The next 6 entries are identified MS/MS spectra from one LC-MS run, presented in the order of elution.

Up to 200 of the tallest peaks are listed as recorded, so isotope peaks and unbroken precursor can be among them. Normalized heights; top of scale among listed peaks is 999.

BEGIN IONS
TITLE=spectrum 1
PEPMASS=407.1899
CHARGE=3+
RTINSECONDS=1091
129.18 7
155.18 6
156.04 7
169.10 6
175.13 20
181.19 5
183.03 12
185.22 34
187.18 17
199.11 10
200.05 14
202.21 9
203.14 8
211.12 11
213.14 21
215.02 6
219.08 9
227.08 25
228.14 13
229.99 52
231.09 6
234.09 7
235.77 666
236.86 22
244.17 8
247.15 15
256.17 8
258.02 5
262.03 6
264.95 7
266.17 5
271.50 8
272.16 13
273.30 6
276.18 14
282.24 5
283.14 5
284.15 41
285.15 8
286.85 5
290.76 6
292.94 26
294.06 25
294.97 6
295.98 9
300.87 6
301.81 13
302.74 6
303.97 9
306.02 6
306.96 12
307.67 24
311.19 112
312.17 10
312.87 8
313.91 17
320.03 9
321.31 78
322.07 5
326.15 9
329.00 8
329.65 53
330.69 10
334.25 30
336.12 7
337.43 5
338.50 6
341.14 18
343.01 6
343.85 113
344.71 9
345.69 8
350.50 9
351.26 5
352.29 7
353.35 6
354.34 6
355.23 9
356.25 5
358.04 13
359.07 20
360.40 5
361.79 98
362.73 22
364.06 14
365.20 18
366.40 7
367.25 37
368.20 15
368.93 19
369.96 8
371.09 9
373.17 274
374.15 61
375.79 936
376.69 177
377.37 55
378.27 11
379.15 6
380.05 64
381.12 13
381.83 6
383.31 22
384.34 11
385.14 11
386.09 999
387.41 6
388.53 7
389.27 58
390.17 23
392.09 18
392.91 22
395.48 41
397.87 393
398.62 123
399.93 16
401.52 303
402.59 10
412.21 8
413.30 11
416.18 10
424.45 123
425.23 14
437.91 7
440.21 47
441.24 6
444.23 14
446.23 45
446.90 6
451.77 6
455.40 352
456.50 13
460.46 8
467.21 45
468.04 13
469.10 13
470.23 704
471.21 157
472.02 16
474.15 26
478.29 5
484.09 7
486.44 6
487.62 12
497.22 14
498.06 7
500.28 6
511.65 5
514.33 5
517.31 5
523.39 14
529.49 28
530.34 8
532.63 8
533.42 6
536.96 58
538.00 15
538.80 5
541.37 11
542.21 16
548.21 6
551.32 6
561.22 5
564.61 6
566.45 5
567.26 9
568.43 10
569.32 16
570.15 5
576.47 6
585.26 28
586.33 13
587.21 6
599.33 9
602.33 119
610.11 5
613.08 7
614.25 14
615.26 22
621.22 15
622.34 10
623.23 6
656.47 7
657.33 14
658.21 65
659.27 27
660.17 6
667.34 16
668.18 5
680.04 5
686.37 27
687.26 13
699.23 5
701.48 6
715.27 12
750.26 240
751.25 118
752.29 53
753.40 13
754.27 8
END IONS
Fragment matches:
y4++: 235.77
b2+ or b5++: 311.19
y3+: 373.17
y3+ isotope: 374.15
b6++: 375.79
y7++: 377.37
p-H2O+++: 401.52
b7++: 424.45
y8++: 455.40
b3+: 467.21
b3+ isotope: 468.04
y4+: 470.23
y4+ isotope: 471.21
y9++: 536.96
b6+: 750.26
b6+ isotope: 751.25
Suggested sequence: M[Oxidation]M[Dioxidation]RPGEPPTR
ID confidence: 0.90
Bonds covered: 5 of 9 | Source protein: DNA-directed RNA polymerase subunit beta (rpoB, P0A8V4) | Location: 369-378 | Species: Escherichia coli

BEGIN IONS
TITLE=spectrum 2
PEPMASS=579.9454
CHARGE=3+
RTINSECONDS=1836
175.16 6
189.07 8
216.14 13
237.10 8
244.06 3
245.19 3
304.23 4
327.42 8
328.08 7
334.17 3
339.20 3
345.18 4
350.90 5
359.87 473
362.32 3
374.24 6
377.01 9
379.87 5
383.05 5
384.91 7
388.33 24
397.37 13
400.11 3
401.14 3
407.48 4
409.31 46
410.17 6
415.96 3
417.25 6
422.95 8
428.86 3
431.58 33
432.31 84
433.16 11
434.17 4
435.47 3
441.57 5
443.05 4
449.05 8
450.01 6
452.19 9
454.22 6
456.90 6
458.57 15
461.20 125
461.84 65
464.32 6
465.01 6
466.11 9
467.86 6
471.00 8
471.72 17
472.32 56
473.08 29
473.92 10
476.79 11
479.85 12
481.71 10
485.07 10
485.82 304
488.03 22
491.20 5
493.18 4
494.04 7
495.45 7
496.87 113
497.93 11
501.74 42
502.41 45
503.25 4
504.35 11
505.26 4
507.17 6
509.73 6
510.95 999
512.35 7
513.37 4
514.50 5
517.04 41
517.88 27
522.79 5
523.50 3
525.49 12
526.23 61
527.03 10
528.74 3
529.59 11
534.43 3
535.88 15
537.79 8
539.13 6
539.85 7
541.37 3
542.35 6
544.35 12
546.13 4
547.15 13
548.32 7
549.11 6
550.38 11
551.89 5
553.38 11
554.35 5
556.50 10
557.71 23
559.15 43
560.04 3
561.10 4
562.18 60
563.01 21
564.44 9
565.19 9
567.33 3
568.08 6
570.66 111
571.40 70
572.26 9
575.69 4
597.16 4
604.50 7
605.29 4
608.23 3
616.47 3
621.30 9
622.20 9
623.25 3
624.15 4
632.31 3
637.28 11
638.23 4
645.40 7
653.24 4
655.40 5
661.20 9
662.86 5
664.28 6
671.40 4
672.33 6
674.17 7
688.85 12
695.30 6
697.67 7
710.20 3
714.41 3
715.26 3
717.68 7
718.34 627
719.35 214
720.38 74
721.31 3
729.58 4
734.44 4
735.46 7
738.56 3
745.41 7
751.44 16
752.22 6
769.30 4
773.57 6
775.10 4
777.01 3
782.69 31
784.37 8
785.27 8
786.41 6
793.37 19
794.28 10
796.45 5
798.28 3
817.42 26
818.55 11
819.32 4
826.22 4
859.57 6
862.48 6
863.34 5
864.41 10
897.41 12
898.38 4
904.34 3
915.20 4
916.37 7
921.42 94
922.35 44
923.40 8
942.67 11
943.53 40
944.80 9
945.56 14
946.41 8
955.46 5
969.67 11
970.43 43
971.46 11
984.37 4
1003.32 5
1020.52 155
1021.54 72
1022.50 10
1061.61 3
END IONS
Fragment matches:
y6++: 359.87
b7-H2O++: 388.33
y7++: 409.31
b8++: 461.20
b9-H2O++: 501.74
b9++: 510.95
y6+: 718.34
y6+ isotope: 719.35
b14++: 782.69
y7+: 817.42
y7+ isotope: 818.55
b8+: 921.42
b8+ isotope: 922.35
b9+: 1020.52
b9+ isotope: 1021.54
Suggested sequence: VHPDQSEQVPGM[Oxidation]IER
ID confidence: 0.90
Bonds covered: 3 of 14 | Source protein: Small ribosomal subunit protein bS6 (rpsF, P0A4D1) | Location: 10-24 | Species: Escherichia coli | Peptide ends: one end was not made by the enzyme

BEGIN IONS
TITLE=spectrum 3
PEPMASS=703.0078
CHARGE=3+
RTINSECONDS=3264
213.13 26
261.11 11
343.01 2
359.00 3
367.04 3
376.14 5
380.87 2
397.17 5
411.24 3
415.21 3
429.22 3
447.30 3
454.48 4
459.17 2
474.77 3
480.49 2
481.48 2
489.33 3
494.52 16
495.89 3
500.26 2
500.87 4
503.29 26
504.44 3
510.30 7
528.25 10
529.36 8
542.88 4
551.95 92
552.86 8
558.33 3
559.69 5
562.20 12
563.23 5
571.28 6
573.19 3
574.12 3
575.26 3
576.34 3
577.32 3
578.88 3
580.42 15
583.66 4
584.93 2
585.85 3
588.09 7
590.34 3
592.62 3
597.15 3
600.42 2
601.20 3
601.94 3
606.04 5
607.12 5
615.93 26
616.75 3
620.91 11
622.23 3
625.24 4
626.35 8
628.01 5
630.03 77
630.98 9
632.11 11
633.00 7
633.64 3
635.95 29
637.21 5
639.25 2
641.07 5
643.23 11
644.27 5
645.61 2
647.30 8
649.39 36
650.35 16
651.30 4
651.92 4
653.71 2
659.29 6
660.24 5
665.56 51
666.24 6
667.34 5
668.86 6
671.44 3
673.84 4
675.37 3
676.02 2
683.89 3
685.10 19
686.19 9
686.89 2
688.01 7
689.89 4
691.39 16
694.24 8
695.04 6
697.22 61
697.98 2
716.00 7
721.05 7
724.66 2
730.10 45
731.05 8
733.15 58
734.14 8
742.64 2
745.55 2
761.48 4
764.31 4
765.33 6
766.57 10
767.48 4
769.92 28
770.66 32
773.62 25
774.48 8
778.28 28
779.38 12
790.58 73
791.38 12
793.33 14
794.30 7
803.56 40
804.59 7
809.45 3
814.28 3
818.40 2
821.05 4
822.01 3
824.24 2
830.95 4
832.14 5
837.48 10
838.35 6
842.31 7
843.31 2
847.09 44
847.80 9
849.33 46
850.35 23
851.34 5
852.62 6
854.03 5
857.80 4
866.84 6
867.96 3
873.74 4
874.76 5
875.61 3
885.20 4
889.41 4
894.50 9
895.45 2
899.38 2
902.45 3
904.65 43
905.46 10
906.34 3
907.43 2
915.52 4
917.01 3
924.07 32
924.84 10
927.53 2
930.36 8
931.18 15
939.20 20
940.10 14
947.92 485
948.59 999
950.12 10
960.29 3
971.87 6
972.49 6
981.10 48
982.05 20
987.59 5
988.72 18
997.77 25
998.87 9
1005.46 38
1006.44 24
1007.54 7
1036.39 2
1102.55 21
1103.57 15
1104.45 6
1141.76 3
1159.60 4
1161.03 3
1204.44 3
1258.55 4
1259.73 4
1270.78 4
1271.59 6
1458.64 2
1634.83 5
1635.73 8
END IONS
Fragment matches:
b2+: 213.13
b11++ or y10++: 551.95
b13++: 630.03
y12++: 635.95
y5+: 649.39
y5+ isotope: 650.35
p-H2O+++: 697.22
b15++: 730.10
y14++: 733.15
b16++: 773.62
y6+: 778.28
y6+ isotope: 779.38
y15++: 790.58
y16++: 847.09
y7+: 849.33
y7+ isotope: 850.35
y17++: 904.65
b18++: 924.07
y18++: 947.92
b19++: 981.10
y19++: 997.77
Suggested sequence: LVSDLDGHPAPGVAESWDNK
ID confidence: 0.99
Bonds covered: 13 of 19 | Source protein: Periplasmic oligopeptide-binding protein OppA (oppA, P23843) | Location: 74-93 | Species: Escherichia coli | Peptide ends: one end was not made by the enzyme

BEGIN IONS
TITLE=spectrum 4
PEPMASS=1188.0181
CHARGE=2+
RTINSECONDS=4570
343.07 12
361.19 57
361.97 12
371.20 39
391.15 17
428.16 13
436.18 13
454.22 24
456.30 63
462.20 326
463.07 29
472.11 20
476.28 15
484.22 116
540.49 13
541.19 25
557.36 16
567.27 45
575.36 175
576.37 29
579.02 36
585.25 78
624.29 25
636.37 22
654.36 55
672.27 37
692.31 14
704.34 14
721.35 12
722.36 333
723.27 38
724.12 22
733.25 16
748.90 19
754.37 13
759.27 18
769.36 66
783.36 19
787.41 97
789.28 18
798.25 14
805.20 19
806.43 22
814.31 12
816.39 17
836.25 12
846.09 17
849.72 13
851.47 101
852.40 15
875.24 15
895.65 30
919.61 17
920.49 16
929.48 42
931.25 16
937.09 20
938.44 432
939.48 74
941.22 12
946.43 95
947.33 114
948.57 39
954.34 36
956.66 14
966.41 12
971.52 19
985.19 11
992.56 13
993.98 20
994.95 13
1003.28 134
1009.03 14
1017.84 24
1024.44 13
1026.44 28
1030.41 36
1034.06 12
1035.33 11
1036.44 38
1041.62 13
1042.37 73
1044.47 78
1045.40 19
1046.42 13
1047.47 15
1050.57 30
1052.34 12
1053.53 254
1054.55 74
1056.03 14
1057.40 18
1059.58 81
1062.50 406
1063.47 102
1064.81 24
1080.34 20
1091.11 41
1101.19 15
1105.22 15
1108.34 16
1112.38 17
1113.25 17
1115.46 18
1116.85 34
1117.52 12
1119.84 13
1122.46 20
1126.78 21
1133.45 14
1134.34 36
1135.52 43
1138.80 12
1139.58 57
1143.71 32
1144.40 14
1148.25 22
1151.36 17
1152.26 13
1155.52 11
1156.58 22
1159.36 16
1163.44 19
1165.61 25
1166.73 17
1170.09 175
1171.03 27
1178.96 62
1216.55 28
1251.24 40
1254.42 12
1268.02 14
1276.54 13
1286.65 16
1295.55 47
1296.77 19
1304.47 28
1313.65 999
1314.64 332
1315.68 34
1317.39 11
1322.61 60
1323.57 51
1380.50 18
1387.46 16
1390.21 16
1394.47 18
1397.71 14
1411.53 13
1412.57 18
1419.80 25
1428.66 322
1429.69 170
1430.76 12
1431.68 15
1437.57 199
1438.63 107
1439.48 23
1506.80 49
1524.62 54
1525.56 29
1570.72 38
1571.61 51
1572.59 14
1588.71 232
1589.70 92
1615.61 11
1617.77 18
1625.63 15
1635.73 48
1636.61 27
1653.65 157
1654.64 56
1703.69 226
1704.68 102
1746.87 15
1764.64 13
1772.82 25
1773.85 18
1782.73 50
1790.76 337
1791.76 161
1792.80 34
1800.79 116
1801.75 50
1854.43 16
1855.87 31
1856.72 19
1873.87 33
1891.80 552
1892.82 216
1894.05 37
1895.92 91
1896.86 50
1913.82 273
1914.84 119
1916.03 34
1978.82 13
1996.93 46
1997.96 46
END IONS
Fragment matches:
y3+: 361.19
b4+: 371.20
a5+: 456.30
y4+: 462.20
y4+ isotope: 463.07
b5+: 484.22
b6-H2O+: 567.27
y5+: 575.36
y5+ isotope: 576.37
b6+: 585.25
b7-H2O+: 654.36
b7+: 672.27
y6+: 722.36
y6+ isotope: 723.27
b8-H2O+: 769.36
b8+: 787.41
y7+: 851.47
y7+ isotope: 852.40
b9-H2O+: 929.48
y8+: 938.44
y8+ isotope: 939.48
y16++: 946.43
b9+: 947.33
y17++: 1003.28
y9-NH3+: 1036.44
b10-H2O+: 1044.47
b10-H2O+ isotope: 1045.40
y9+: 1053.53
y9+ isotope: 1054.55
y18++: 1059.58
b10+: 1062.50
b10+ isotope: 1063.47
y10+: 1216.55
y11-H2O+: 1295.55
b12-H2O+: 1304.47
y11+: 1313.65
y11+ isotope: 1314.64
b12+: 1322.61
b12+ isotope: 1323.57
y12+: 1428.66
y12+ isotope: 1429.69
b13+: 1437.57
b13+ isotope: 1438.63
b14+: 1524.62
b14+ isotope: 1525.56
y13-H2O+: 1570.72
y13-NH3+: 1571.61
y13-NH3+ isotope: 1572.59
y13+: 1588.71
y13+ isotope: 1589.70
b15-H2O+: 1635.73
b15-H2O+ isotope: 1636.61
b15+: 1653.65
b15+ isotope: 1654.64
y14+: 1703.69
y14+ isotope: 1704.68
b16-H2O+: 1782.73
y15+: 1790.76
y15+ isotope: 1791.76
b16+: 1800.79
b16+ isotope: 1801.75
y16-H2O+: 1873.87
y16+: 1891.80
y16+ isotope: 1892.82
b17-H2O+: 1895.92
b17-H2O+ isotope: 1896.86
b17+: 1913.82
b17+ isotope: 1914.84
b18-H2O+: 1996.93
b18-H2O+ isotope: 1997.96
Suggested sequence: AADLITSDC[Carbamidomethyl]DPYDSEFITGER
ID confidence: 0.99
Bonds covered: 16 of 20 | Source protein: Isocitrate lyase (aceA, P0A9G6) | Location: 237-257 | Species: Escherichia coli | Peptide ends: one end was not made by the enzyme

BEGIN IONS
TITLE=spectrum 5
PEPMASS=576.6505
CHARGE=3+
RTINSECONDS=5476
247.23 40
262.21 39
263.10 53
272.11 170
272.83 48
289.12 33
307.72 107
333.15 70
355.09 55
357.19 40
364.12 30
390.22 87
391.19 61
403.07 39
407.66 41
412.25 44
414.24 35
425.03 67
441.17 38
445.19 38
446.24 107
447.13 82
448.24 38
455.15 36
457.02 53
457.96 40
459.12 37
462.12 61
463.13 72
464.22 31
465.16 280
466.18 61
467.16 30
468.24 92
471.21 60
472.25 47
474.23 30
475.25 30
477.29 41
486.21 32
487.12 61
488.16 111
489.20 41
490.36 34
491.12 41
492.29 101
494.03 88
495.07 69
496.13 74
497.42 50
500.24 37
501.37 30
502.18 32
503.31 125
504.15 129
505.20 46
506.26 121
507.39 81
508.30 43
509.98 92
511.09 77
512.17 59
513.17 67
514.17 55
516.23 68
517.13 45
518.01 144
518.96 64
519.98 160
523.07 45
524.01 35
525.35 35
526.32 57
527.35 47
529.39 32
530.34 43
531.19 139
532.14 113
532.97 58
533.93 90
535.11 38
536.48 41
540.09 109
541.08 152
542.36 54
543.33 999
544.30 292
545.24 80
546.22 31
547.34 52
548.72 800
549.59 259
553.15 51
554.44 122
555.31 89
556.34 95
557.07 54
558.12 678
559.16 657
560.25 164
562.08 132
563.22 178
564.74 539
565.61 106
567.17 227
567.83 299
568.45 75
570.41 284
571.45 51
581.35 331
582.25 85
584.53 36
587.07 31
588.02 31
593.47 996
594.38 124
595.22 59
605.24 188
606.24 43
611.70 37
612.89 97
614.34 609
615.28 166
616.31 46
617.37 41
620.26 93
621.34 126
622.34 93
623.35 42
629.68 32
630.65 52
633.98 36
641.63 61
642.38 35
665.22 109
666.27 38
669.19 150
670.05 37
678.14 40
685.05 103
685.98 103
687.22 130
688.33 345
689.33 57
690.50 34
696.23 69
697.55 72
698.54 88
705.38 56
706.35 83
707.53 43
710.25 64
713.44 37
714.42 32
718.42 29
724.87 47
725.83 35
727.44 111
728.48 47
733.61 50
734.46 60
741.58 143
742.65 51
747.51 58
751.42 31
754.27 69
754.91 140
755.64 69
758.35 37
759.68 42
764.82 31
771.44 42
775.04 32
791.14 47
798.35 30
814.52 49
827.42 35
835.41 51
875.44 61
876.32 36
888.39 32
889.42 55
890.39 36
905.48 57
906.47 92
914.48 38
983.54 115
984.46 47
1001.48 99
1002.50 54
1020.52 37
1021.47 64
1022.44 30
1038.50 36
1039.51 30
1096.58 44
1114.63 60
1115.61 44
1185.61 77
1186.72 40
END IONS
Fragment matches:
y2+: 262.21
y6++: 307.72
y3+: 333.15
y4+: 446.24
b5+: 468.24
y5+: 543.33
y5+ isotope: 544.30
b11-H2O++: 548.72
b11++: 558.12
b6+: 581.35
b6+ isotope: 582.25
b12++: 593.47
y6+: 614.34
y6+ isotope: 615.28
y13++: 687.22
b14++: 698.54
y7+: 727.44
y7+ isotope: 728.48
y8+: 814.52
b8+: 827.42
b9+: 914.48
b10+: 1001.48
b10+ isotope: 1002.50
b11+: 1114.63
b11+ isotope: 1115.61
b12+: 1185.61
b12+ isotope: 1186.72
Suggested sequence: PGTVLIDMSSIAPLASR
ID confidence: 0.99
Bonds covered: 11 of 16 | Source protein: 2-hydroxy-3-oxopropionate reductase (garR, P0ABQ2) | Location: 86-102 | Species: Escherichia coli

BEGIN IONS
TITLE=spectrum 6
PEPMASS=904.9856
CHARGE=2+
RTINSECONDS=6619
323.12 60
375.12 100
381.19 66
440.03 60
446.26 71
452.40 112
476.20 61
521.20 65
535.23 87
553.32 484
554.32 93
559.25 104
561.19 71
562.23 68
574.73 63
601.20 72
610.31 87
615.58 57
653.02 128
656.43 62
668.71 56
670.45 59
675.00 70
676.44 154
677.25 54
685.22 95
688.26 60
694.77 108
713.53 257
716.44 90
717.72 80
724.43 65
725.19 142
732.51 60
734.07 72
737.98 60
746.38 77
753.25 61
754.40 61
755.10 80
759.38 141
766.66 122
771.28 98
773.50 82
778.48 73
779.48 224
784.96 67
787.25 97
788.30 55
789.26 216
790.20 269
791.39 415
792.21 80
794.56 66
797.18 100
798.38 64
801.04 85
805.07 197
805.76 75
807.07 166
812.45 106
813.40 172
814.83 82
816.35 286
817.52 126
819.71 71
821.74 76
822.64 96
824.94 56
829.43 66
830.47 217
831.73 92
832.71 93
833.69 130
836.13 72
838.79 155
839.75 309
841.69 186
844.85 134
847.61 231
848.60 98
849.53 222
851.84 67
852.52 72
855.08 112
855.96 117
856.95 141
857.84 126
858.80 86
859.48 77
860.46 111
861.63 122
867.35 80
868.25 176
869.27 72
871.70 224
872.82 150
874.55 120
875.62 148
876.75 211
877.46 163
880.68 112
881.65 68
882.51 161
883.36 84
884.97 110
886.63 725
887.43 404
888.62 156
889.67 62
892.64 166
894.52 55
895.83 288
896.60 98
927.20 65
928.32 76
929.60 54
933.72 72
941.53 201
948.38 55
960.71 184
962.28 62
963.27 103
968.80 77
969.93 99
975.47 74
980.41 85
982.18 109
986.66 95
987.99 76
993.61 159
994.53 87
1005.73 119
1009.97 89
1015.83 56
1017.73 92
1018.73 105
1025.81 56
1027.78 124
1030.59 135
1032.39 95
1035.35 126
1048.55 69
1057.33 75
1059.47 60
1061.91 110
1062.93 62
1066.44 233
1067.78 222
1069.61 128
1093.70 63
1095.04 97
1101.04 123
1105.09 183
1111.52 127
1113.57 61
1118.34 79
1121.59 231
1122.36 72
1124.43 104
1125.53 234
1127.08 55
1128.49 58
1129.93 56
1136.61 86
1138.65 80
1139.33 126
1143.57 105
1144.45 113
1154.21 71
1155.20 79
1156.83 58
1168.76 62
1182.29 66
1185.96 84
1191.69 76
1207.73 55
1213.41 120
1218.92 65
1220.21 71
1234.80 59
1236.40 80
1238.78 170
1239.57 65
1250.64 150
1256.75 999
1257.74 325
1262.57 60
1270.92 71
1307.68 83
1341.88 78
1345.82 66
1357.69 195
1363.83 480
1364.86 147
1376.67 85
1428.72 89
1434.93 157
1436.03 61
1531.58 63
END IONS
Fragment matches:
y3+: 375.12
b4+: 381.19
y4+: 446.26
b5+: 452.40
b6+: 553.32
b6+ isotope: 554.32
y5+: 559.25
y6+: 688.26
b8+: 779.48
y7+: 816.35
y7+ isotope: 817.52
y8+: 929.60
b10-H2O+: 975.47
b10+: 993.61
b10+ isotope: 994.53
y9+: 1030.59
b11+: 1121.59
b12+: 1250.64
y11+: 1256.75
y11+ isotope: 1257.74
b13-H2O+: 1345.82
y12+: 1357.69
b13+: 1363.83
b13+ isotope: 1364.86
y13+: 1428.72
b14+: 1434.93
b14+ isotope: 1436.03
Suggested sequence: IVPAATPETLQEIADQL
ID confidence: 0.98
Bonds covered: 10 of 16 | Source protein: D-mannonate oxidoreductase (uxuB, P39160) | Location: 228-244 | Species: Escherichia coli | Peptide ends: one end was not made by the enzyme

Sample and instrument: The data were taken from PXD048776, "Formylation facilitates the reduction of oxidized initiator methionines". The sample under study is from Escherichia coli. The sample: method: C18 nanoLC, Orbitrap Fusion Lumos, positive mode, DDA CID. The digesting enzyme was trypsin. The fragmentation method was CID. Fragment masses are of low resolution, good to about 0.5 m/z.